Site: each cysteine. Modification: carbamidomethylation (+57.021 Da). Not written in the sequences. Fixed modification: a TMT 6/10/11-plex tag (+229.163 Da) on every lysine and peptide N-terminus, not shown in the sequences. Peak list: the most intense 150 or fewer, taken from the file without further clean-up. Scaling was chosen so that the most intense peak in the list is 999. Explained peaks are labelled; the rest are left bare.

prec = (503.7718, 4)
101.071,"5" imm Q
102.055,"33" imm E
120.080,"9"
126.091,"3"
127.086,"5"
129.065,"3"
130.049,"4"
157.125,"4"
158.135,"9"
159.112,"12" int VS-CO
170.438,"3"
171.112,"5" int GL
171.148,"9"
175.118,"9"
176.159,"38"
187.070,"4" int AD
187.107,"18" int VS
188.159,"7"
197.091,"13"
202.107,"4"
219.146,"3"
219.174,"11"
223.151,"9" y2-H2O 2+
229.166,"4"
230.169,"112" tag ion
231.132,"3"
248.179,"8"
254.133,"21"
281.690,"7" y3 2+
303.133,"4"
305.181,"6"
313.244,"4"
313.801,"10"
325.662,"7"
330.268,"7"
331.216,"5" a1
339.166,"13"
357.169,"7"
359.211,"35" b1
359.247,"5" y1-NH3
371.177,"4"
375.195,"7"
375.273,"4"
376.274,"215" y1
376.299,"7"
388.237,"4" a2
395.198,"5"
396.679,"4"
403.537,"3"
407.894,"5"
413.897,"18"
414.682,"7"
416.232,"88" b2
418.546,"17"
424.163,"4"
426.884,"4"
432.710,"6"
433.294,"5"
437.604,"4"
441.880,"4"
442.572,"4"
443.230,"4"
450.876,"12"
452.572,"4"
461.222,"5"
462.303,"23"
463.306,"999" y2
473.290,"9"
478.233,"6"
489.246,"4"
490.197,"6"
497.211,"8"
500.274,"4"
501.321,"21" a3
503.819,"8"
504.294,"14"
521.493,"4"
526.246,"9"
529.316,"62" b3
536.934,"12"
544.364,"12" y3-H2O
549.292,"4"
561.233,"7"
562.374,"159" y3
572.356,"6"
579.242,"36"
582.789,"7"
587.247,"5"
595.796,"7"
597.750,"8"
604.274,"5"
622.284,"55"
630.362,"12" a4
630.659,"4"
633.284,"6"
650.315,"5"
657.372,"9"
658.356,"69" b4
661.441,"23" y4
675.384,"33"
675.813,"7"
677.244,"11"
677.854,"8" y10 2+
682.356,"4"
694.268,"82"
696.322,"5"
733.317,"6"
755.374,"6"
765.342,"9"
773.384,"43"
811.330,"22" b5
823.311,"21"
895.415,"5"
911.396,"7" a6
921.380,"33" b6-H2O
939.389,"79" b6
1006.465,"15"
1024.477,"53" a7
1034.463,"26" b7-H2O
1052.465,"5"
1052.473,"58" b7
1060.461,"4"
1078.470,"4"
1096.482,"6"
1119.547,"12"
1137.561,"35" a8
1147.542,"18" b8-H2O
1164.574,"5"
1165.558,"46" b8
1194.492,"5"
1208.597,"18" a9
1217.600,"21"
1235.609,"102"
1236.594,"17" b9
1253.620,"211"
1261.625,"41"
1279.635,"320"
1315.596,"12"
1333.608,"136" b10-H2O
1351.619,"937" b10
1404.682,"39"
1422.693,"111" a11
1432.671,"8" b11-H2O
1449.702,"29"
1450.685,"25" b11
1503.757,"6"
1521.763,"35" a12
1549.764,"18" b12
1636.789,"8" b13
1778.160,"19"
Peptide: EGLEDQLLADVVSK with a calcium ion in place of two protons (+37.947 Da) (unlocalised)
Match probability: 90%
Protein's organism: Nematostella vectensis
Precursor neutral mass: 2011.058 Da

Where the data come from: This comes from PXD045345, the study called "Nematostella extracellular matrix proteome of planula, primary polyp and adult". The sample under study is from Nematostella vectensis. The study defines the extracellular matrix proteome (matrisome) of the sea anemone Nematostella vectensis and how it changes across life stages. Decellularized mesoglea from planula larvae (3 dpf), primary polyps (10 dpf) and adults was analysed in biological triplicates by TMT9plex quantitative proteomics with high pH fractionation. Sample conditions: material: decellularized mesoglea (extracellular matrix). Proteolysis: trypsin. Note that the instrument was Q Exactive.